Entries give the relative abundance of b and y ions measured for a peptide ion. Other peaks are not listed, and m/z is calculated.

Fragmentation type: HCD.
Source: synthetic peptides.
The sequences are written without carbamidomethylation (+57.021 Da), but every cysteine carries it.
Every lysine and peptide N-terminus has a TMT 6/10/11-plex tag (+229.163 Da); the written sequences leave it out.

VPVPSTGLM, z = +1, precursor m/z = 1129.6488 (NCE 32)
263.142/1 = y(2)
329.239/82 = b(1)
421.212/5 = y(4)
426.291/21 = b(2)
508.244/2 = y(5)
525.360/84 = b(3)
605.296/100 = y(6)
622.413/1 = b(4)
704.365/5 = y(7)
709.445/7 = b(5)
801.417/34 = y(8)
810.492/7 = b(6)
867.514/9 = b(7)
980.598/9 = b(8)

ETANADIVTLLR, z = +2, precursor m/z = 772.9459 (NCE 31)
175.119/33 = y(1)
359.213/33 = b(1)
460.260/17 = b(2)
714.487/83 = y(6)
831.405/100 = b(6)
944.489/17 = b(7)
1043.557/17 = b(8)
1186.679/33 = y(11)

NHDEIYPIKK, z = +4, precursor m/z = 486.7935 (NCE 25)
241.140/2 = b(2)²⁺
298.653/14 = b(3)²⁺
315.228/10 = y(4)³⁺
344.213/1 = b(1)
363.174/41 = b(4)²⁺
367.270/4 = y(2)²⁺
369.583/6 = y(5)³⁺
376.276/4 = y(1)
419.716/34 = b(5)²⁺
423.812/4 = y(3)²⁺
472.339/100 = y(4)²⁺
481.272/10 = b(2)
501.248/10 = b(6)²⁺
534.320/1 = y(9)³⁺
553.871/40 = y(5)²⁺
596.299/2 = b(3)
610.413/12 = y(6)²⁺
674.934/7 = y(7)²⁺
725.342/8 = b(4)
732.447/2 = y(8)²⁺
838.426/8 = b(5)
1001.489/3 = b(6)

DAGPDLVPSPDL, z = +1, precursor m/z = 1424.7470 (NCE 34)
344.182/13 = y(3)
345.197/13 = b(1)
416.234/11 = b(2)
431.214/2 = y(4)
473.256/12 = b(3)
528.266/6 = y(5)
570.308/2 = b(4)
685.335/100 = b(5)
798.419/71 = b(6)
897.488/49 = b(7)
1081.573/3 = b(9)
1293.652/1 = b(11)

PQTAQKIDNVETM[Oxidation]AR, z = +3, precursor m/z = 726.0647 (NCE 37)
175.119/45 = y(1)
246.156/11 = y(2)
455.282/17 = b(2)
494.239/9 = y(4)
556.329/13 = b(3)
556.845/34 = b(6)²⁺
613.387/15 = b(7)²⁺
623.282/2 = y(5)
627.366/11 = b(4)
670.901/100 = b(8)²⁺
711.385/4 = y(10)²⁺
727.922/49 = b(9)²⁺
755.425/9 = b(5)
777.456/38 = b(10)²⁺
836.393/11 = y(7)
841.978/36 = b(11)²⁺
861.456/4 = y(13)²⁺
892.501/13 = b(12)²⁺
966.019/4 = b(13)²⁺
1001.538/11 = b(14)²⁺

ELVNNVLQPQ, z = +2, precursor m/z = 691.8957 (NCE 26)
147.076/7 = y(1)
244.129/82 = y(2)
372.188/2 = y(3)
472.297/1 = b(2)
571.365/4 = b(3)
685.408/3 = b(4)
799.451/16 = b(5)
898.520/24 = b(6)
1011.604/29 = b(7)
1139.662/100 = b(8)